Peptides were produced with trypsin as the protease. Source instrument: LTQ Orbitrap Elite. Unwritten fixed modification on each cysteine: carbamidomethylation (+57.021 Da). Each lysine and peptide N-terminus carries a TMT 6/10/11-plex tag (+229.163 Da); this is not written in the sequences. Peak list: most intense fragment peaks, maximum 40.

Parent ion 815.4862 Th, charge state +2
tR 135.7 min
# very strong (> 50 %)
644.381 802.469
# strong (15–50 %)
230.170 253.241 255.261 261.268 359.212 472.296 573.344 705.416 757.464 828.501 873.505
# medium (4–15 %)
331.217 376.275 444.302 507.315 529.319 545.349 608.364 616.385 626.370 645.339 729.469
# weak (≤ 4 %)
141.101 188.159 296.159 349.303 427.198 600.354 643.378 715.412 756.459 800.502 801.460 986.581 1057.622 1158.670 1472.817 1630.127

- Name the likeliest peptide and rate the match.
  EITALAPPTMK [99%]

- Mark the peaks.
  y5+	802.47
b4+	644.38
b5+	757.46
b6+	828.50
b1+	359.21
y4+	705.42
b3+	573.34
whole tag	230.17
y6+	873.51
b2+	472.30
y1+	376.28
a1+	331.22
y2+	507.32
a5+	729.47
b4-H2O+	626.37
a4+	616.39
a2+	444.30
a3+	545.35
y8++	529.32
y3+	608.36
a6+	800.50
y9+	1158.67
int. PPTM	427.20
y8+	1057.62
int. PPT	296.16
y7+	986.58